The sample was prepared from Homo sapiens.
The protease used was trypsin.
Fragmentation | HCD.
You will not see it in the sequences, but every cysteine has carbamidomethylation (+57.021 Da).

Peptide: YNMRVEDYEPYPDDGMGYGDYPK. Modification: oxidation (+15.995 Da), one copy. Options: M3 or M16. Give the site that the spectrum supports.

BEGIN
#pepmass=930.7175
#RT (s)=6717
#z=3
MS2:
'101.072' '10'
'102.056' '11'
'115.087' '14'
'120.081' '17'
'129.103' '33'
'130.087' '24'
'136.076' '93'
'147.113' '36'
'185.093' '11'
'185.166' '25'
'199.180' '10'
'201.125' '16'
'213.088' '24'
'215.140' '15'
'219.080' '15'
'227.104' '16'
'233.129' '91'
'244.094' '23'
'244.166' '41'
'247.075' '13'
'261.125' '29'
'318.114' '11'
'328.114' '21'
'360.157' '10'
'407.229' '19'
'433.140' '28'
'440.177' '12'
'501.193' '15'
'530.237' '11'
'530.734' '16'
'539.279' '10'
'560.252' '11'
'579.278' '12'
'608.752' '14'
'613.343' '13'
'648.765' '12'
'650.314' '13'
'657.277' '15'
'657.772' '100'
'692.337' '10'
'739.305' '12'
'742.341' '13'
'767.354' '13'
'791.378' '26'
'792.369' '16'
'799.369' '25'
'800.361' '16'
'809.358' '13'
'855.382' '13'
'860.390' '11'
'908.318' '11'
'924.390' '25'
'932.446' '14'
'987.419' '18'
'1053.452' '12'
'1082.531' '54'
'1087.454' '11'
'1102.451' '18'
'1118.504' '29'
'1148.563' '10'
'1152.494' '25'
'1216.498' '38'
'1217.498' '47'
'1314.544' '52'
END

It is M3, and not M16, that fits y12++ at 657.772, b9 at 1216.498 and y12 at 1314.544. Assigned site M3: YNM[Oxidation]RVEDYEPYPDDGMGYGDYPK.

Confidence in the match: almost certain, 99%
Fragment annotation:
657.77,y12++
136.08,immonium Y
233.13,internal-PY-CO
1314.54,y12
1217.50,b9 13C
244.17,y2
1216.50,b9
147.11,y1
129.10,y1-H2O
261.13,internal-PY
1152.49,b9-CH4SO
924.39,b7
799.37,y7
130.09,y1-NH3
213.09,internal-PD
328.11,internal-PDD
407.23,y3
1102.45,y10
987.42,y9
227.10,internal-EP
657.28,b10++
608.75,b9++
742.34,y6
809.36,b6
579.28,y5
648.77,b10-NH3++
739.31,y13++
102.06,immonium E
185.09,internal-PD-CO
1087.45,b8
860.39,b7-CH4SO